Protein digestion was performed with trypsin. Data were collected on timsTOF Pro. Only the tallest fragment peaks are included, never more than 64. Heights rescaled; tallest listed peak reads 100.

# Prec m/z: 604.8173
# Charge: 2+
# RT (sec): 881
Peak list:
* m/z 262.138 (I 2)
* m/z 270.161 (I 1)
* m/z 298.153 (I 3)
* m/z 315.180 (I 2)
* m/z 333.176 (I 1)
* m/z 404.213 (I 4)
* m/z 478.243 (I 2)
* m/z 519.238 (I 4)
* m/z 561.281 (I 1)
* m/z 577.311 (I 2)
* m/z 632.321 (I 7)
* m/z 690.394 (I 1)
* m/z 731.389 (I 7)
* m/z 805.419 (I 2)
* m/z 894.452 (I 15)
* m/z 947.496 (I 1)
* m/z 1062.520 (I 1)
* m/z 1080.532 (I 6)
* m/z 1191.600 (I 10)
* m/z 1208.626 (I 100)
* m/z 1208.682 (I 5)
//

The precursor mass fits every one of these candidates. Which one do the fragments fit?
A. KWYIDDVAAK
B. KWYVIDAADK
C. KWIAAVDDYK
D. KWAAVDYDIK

Answer: B, KWYVIDAADK. Matched b and y ions: 6 for A, 15 for B, 4 for C and 4 for D.

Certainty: 99%
Explained peaks: precursor at 1208.63 | y8 at 894.45 | y6 at 632.32 | y7 at 731.39 | y9 at 1080.53 | y4 at 404.21 | y5 at 519.24 | b2-NH3 at 298.15 | b3 at 478.24 | b6 at 805.42 | b2 at 315.18 | b4 at 577.31 | y2 at 262.14 | b5 at 690.39 | y3 at 333.18 | b9 at 1062.52 | b8 at 947.50